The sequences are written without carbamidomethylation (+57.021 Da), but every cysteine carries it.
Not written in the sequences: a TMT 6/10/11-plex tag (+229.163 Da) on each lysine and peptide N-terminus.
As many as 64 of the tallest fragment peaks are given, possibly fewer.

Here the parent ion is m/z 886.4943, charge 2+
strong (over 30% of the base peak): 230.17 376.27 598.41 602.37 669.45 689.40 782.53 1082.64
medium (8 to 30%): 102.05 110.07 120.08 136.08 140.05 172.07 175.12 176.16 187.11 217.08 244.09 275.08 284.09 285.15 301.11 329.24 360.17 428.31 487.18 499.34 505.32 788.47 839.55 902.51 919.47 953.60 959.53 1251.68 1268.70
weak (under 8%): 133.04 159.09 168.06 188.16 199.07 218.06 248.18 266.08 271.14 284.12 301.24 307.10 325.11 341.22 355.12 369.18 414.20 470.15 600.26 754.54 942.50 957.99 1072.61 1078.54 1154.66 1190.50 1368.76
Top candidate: VVAVAIGNEADVSELG - probable, 90%
Share of listed intensity explained: 44%
Backbone bonds with an ion: 10 of 15
Protein match: VWFA domain-containing protein (NEMVEDRAFT_v1g207953, A7S7E3)
Position in protein: 2160-2175
Organism: Nematostella vectensis
Order not shown by the fragments: A10-D11, V12-G16
Peak labels:
329.24	b1
428.31	b2
499.34	b3
598.41	b4
669.45	b5
782.53	b6
839.55	b7
953.60	b8
1082.64	b9
1268.70	b11
1251.68	b11-NH3
301.24	a1
754.54	a6
285.15	int. IGN
301.11	int. GNE
341.22	int. VAVA
414.20	int. IGNE
102.05	immonium E
230.17	intact tag

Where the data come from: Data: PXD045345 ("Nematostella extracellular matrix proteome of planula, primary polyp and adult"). Biological source: Nematostella vectensis. Sample conditions: material: decellularized mesoglea (extracellular matrix). Digestion of the proteins employed trypsin. The peptides were measured on Q Exactive.